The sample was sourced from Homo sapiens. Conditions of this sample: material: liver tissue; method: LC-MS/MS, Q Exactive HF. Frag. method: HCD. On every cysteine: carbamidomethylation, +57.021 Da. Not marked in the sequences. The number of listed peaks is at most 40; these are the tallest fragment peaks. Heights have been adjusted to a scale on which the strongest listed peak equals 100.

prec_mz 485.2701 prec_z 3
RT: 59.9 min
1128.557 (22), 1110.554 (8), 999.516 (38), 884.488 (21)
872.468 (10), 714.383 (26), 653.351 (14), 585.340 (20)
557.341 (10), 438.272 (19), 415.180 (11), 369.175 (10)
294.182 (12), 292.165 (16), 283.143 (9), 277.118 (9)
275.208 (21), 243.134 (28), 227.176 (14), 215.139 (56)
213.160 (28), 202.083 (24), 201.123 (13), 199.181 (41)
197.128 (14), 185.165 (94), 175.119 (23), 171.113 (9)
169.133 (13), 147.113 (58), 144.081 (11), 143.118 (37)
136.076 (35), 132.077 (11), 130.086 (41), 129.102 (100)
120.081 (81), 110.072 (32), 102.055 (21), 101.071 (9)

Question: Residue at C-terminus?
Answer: Residue: lysine (K).

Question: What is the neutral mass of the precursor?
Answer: (m/z − 1.00728) × 3 = 1452.788 Da.

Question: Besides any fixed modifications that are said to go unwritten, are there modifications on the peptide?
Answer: No reportable modification.

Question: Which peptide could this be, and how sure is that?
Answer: VLLEDGIEFYKK
Certainty: almost certain

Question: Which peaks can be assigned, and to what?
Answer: E immonium at 102.055, F immonium at 120.081, y1-H2O+ at 129.102, y1-NH3+ at 130.086, Y immonium at 136.076, internal GI-CO at 143.118, y1+ at 147.113, internal GI at 171.113, a2+ at 185.165, internal LL-CO at 199.181, b2+ at 213.160, internal LE-CO at 215.139, internal LL at 227.176, internal LE at 243.134, y2+ at 275.208, internal EF at 277.118, internal YK at 292.165, internal LEDG at 415.180, y3+ at 438.272, y4+ at 585.340, y5+ at 714.383, y7+ at 884.488, y8+ at 999.516, y9-H2O+ at 1110.554, y9+ at 1128.557